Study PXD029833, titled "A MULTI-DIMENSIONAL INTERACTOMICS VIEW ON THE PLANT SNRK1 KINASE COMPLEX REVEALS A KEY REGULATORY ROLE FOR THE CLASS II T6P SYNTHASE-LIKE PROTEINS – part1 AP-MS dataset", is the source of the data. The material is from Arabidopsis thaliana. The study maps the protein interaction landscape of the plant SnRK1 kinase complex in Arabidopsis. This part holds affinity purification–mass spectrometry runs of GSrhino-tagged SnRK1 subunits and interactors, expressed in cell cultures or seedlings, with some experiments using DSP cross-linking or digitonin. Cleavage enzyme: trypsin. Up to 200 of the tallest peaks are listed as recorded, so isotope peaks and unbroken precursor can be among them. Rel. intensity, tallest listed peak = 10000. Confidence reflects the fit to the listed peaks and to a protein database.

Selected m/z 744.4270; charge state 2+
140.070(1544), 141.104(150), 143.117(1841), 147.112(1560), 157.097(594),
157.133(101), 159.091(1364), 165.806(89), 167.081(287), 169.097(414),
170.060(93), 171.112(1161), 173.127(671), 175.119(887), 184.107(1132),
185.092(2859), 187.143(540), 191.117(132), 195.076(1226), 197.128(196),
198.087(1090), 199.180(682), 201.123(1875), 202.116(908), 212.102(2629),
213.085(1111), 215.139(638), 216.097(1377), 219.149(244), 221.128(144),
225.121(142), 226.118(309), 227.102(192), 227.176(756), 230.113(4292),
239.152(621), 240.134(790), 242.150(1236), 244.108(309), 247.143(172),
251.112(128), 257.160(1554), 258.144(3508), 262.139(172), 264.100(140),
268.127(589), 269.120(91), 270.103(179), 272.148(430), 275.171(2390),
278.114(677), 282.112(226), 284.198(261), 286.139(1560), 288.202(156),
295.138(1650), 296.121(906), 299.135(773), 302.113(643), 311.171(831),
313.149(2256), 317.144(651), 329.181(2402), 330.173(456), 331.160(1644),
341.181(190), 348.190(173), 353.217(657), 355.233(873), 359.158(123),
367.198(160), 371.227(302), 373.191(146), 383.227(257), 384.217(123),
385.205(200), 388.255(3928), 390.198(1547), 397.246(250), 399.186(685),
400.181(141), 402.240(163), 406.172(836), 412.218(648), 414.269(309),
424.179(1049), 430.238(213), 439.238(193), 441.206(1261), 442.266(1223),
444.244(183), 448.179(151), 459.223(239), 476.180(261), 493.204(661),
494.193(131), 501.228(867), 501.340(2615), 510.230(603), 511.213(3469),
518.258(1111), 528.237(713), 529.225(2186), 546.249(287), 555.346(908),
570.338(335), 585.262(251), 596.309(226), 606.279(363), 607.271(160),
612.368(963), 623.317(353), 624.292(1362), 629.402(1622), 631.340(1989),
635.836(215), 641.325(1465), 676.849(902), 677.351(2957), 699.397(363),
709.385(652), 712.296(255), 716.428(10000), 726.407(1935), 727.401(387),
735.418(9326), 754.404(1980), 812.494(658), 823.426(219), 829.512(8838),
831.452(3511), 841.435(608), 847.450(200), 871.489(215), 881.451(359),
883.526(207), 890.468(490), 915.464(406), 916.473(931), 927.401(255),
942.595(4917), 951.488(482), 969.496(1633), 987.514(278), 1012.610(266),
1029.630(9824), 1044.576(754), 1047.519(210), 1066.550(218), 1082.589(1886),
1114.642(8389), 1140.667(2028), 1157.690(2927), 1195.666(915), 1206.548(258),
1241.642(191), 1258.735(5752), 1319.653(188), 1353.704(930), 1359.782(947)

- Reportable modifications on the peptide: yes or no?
  No, nothing to report.

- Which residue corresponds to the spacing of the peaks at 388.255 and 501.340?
  The spacing comes out at 113.085. That corresponds to leucine or isoleucine (L/I), residue mass 113.084.

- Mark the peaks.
  147.112	y1 +K
275.171	y2 +Q
388.255	y3 +L
501.340	y4 +L
629.402	y5 +Q
716.428	y6 +S
829.512	y7 +L
942.595	y8 +L
1029.630	y9 +S
1157.690	y10 +Q
1258.735	y11 +T
1359.782	y12 +T
230.113	b2 +QT
331.160	b3 +T
459.223	b4 +Q
546.249	b5 +S
987.514	b9
257.160	y2-H2O
258.144	y2-NH3
371.227	y3-NH3
612.368	y5-NH3
699.397	y6-NH3
812.494	y7-NH3
1012.610	y9-NH3
1140.667	y10-NH3
570.338	y10-H2O 2+
212.102	b2-H2O
213.085	b2-NH3
313.149	b3-H2O
441.206	b4-H2O
528.237	b5-H2O
529.225	b5-NH3
641.325	b6-H2O
754.404	b7-H2O
841.435	b8-H2O
969.496	b9-H2O
1082.589	b10-H2O
1195.666	b11-H2O
202.116	a2
518.258	a5
735.418	p-H2O 2+
173.127	int(SL-CO)
198.087	int(QS-H2O)
199.180	int(LL-CO)
201.123	int(SL)
216.097	int(QS)
227.176	int(LL)
242.150	int(QL)
299.135	int(TQS-H2O)
311.171	int(QSL-H2O)
317.144	int(TQS)
329.181	int(QSL)
355.233	int(QLL)
442.266	int(QSLL)

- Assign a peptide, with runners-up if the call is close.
  QTTQSLLSQLLQK (very strong)

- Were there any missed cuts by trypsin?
  Count: 0.

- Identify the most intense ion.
  The peak at m/z 716.428 is the ion y6, which here means the last 6 residues (SQLLQK), charge 1+.